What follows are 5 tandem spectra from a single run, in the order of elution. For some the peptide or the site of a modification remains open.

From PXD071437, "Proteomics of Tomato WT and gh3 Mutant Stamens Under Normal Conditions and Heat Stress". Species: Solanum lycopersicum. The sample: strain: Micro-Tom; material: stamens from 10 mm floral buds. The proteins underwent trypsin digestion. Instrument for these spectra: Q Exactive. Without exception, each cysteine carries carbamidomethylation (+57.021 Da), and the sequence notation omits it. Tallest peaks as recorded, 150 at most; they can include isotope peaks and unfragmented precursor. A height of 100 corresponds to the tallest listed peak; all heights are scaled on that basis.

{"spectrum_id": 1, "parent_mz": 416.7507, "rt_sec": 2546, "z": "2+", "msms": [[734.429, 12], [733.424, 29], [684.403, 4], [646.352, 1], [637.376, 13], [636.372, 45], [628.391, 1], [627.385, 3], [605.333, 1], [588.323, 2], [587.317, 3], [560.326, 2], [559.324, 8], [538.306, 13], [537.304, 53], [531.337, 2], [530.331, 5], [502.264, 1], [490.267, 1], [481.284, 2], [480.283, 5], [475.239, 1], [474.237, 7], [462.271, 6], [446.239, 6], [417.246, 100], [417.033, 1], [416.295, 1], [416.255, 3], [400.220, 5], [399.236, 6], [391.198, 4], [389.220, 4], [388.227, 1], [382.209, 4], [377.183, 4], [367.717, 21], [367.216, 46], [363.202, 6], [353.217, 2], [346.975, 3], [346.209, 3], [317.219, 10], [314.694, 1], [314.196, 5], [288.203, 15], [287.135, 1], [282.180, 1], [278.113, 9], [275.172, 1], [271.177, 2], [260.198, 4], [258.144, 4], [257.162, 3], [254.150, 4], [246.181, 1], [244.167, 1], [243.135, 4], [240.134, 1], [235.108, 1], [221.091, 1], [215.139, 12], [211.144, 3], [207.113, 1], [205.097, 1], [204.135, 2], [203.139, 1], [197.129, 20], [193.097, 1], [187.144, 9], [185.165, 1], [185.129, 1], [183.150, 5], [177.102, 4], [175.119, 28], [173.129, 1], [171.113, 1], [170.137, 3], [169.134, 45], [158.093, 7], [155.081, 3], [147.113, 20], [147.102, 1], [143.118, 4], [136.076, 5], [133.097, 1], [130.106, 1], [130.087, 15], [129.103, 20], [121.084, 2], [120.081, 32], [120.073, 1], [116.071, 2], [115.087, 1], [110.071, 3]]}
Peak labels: 147.113 y1, 260.198 y2, 317.219 y3, 480.283 y4, 537.304 y5, 636.372 y6, 733.424 y7, 367.216 y7^2, 197.129 b2, 353.217 b4, 129.103 y1-H2O, 130.087 y1-NH3, 462.271 y4-H2O, 169.134 a2, 143.118 int GI-CO, 171.113 int GI, 193.097 int GY-CO, 221.091 int GY, 254.150 int PVG, 278.113 int GYG, 377.183 int VGYG, 391.198 int GYGI, 474.237 int PVGYG, 587.317 int PVGYGI, 136.076 imm(Y), 130.106 y1-H2O M+1, 170.137 a2 M+1, 367.717 y7^2 M+1, 475.239 int PVGYG M+1, 481.284 y4 M+1, 538.306 y5 M+1, 588.323 int PVGYGI M+1, 637.376 y6 M+1, 734.429 y7 M+1
Peptide call: VPVGYGIK (almost certain)
Mods: none
Error: +1.7 ppm

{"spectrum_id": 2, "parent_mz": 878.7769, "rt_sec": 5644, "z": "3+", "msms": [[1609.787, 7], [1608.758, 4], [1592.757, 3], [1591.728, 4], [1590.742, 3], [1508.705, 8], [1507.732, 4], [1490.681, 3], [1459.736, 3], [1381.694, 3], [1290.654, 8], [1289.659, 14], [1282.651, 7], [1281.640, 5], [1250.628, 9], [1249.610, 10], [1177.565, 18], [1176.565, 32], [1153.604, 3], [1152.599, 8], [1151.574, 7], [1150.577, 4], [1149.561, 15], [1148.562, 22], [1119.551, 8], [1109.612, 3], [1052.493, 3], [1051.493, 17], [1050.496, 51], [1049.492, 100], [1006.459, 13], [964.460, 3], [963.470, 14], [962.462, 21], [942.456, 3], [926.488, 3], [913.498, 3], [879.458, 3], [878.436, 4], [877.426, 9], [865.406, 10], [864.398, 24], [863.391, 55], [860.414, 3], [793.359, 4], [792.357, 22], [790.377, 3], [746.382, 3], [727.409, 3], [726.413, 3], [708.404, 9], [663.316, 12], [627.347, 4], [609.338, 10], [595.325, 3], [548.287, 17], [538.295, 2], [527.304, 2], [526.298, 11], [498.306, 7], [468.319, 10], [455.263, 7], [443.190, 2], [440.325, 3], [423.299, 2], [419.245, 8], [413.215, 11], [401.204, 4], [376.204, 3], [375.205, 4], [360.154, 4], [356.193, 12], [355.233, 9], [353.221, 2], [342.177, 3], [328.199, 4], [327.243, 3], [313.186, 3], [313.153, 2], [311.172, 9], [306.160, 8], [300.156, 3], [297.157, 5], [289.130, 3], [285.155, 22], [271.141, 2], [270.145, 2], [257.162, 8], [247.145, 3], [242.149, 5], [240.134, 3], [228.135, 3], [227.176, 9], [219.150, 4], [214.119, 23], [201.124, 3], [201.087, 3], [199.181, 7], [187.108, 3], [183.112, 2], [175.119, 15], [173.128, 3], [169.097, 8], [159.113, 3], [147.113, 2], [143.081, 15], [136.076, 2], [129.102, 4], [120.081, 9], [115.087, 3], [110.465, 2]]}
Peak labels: 175.119 y1, 306.160 y2, 419.245 y3, 548.287 y4, 663.316 y5, 792.357 y6, 863.391 y7, 962.462 y8, 1049.492 y9, 1148.562 y10, 1249.610 y11, 1608.758 y15, 1281.640 y26^2, 143.081 b2, 214.119 b3, 285.155 b4, 356.193 b5, 413.215 b6, 526.298 b7, 627.347 b8, 726.413 b9, 926.488 b11, 289.130 y2-NH3, 1490.681 y14-NH3, 1590.742 y15-H2O, 1591.728 y15-NH3, 609.338 b8-H2O, 708.404 b9-H2O, 115.087 a2, 257.162 a4, 328.199 a5, 498.306 a7, 878.436 p^3, 159.113 int VS-CO, 169.097 int VS-H2O, 173.128 int TV-CO, 183.112 int TV-H2O, 187.108 int VS, 201.087 int AE, 201.124 int TV, 242.149 int AGL, 271.141 int AAAG, 300.156 int VAE, 313.186 int AAGL, 360.154 int TGSN, 401.204 int TVAE, 527.304 b7 M+1, 793.359 y6 M+1, 864.398 y7 M+1, 865.406 y7 M+2, 963.470 y8 M+1, 1050.496 y9 M+1, 1051.493 y9 M+2, 1052.493 y9 M+3, 1149.561 y10 M+1
Peptide call: AAAAAGLTVAEVTGSNTVSVAEDELMR with an M+1 precursor (almost certain)
Mods: none
Protein match: Formate dehydrogenase, mitochondrial (fdh, Q5NE18)
Organism: Solanum lycopersicum

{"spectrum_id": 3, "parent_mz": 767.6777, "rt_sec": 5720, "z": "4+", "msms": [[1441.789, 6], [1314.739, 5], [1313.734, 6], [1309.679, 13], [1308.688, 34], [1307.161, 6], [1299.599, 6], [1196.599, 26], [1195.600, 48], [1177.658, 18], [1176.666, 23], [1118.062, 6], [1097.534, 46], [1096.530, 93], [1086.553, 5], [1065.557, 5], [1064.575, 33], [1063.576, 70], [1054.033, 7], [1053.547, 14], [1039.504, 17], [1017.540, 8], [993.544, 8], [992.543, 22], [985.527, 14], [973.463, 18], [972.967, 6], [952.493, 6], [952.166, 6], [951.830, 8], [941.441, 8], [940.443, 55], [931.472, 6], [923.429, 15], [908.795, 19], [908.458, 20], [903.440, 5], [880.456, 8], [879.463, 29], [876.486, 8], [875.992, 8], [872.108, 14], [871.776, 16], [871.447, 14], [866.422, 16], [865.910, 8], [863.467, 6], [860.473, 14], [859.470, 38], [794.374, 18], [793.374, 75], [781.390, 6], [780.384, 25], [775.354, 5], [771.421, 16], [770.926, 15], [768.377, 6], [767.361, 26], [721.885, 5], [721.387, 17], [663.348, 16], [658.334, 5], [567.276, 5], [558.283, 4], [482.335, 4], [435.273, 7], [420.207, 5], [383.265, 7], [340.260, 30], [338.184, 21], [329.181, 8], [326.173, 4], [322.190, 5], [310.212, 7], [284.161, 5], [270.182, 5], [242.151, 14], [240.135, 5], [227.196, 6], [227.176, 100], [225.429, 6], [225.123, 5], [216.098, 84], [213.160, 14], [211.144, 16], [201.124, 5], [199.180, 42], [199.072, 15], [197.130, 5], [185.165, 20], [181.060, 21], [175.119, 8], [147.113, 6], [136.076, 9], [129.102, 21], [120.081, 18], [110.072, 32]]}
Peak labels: 175.119 y1, 338.184 y2, 663.348 y5, 859.470 y7, 1017.540 y9, 1441.789 b12, 721.387 b12^2, 770.926 b13^2, 875.992 b15^2, 1086.553 y10-H2O, 120.081 imm(F), 136.076 imm(Y), 721.885 b12^2 M+1, 771.421 b13^2 M+1, 860.473 y7 M+1, 876.486 b15^2 M+1
Peptide call: KIIEKENPFINDVPIVLSGTPVPLDYR with an M+1 precursor (highly likely)
Mods: none
Protein match: Uncharacterized protein (A0A3Q7I748)
Organism: Solanum lycopersicum

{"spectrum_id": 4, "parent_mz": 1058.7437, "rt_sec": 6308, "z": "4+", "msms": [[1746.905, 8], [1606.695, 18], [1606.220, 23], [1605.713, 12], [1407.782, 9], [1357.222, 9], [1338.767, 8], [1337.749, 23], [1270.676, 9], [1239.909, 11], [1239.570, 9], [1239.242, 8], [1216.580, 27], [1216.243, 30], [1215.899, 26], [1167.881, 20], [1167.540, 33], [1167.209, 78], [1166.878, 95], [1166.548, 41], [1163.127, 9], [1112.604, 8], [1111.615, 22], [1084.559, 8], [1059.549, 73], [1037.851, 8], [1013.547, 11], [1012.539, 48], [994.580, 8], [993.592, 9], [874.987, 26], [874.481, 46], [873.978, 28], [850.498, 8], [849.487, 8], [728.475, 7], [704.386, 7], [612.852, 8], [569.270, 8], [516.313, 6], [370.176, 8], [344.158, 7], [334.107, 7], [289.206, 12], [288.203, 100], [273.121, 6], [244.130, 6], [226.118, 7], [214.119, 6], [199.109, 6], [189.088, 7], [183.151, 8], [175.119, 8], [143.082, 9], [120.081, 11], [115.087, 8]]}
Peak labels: 175.119 y1, 288.203 y2, 516.313 y4, 728.475 y6, 993.592 y8, 1407.782 y13, 704.386 y13^2, 873.978 y16^2, 143.082 b2, 244.130 b3, 226.118 b3-H2O, 370.176 b5-H2O, 569.270 b7-H2O, 115.087 a2, 273.121 int SGQ, 344.158 int SGQA, 120.081 imm(F), 289.206 y2 M+1, 874.481 y16^2 M+1, 874.987 y16^2 M+2
Peptide call: AATSGQAFPQCVFDHWEMMSSDPLEAGSQAHQLVLDIR with an M+2 precursor (about even)

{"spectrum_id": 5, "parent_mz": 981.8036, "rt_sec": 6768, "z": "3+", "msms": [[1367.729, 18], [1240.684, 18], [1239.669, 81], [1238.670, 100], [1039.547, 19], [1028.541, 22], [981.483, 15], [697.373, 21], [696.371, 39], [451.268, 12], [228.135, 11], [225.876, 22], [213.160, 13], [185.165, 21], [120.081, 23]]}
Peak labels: 451.268 y3, 1028.541 y8, 1238.670 y10, 1367.729 y11, 213.160 b2, 185.165 a2, 120.081 imm(F), 1239.669 y10 M+1
Peptide call: LVDEFN(+0.98)HM(+15.99)LCQATEPLSTFLEYIR (less likely) or LVDEFNHM(+15.99)LCQATEPLSTFLEYIR with an M+1 precursor (less likely) or LVDEFNHM(+15.99)LCQ(+0.98)ATEPLSTFLEYIR (less likely)